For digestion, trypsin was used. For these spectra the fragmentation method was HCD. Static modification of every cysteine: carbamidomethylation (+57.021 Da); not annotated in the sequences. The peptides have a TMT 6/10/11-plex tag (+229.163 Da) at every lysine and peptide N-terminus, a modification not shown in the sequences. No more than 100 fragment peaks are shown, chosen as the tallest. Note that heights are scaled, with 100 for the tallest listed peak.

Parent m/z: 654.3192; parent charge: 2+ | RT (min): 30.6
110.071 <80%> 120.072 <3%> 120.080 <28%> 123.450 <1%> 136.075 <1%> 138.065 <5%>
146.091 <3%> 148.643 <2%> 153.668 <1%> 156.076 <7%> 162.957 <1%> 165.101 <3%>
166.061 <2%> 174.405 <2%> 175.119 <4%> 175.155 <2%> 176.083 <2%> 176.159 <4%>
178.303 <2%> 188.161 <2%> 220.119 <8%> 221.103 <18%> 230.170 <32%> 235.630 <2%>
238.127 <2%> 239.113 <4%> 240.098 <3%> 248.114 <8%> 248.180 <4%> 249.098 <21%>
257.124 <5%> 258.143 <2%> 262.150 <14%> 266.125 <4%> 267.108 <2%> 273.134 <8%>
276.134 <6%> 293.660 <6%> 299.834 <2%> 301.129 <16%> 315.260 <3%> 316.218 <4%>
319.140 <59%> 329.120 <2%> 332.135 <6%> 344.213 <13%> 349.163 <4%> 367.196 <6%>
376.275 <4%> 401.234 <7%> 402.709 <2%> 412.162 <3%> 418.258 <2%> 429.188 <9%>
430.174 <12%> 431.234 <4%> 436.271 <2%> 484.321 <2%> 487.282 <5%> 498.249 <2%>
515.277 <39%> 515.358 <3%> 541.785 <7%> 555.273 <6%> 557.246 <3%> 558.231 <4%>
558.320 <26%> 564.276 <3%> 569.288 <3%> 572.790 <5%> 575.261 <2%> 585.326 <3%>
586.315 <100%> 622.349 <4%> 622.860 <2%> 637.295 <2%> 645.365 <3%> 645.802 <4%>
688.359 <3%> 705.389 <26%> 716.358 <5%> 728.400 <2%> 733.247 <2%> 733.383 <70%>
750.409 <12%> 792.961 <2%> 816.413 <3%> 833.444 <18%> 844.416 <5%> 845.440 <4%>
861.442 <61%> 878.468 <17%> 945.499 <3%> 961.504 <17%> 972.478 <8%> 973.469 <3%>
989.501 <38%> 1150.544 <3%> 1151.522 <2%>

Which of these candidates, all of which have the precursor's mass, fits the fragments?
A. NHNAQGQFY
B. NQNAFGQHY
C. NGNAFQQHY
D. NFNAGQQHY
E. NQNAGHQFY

Candidate C. Matched b and y ions per candidate: 1 for A, 5 for B, 9 for C, 6 for D and 2 for E.

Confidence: near certain, 99%
Identified fragments:
319.140	y(2)+
575.261	y(4)+
344.213	b(1)+
401.234	b(2)+
515.277	b(3)+
586.315	b(4)+
733.383	b(5)+
861.442	b(6)+
989.501	b(7)+
301.129	y(2)-H2O+
429.188	y(3)-H2O+
430.174	y(3)-NH3+
557.246	y(4)-H2O+
558.231	y(4)-NH3+
498.249	b(3)-NH3+
569.288	b(4)-NH3+
716.358	b(5)-NH3+
844.416	b(6)-NH3+
972.478	b(7)-NH3+
555.273	b(8)-NH3++
316.218	a(1)+
487.282	a(3)+
558.320	a(4)+
705.389	a(5)+
833.444	a(6)+
961.504	a(7)+
645.802	p-NH3++
257.124	int(QQ)
266.125	int(QH)
276.134	int(FQ)
110.071	imm H
120.080	imm F
136.075	imm Y
230.170	tag ion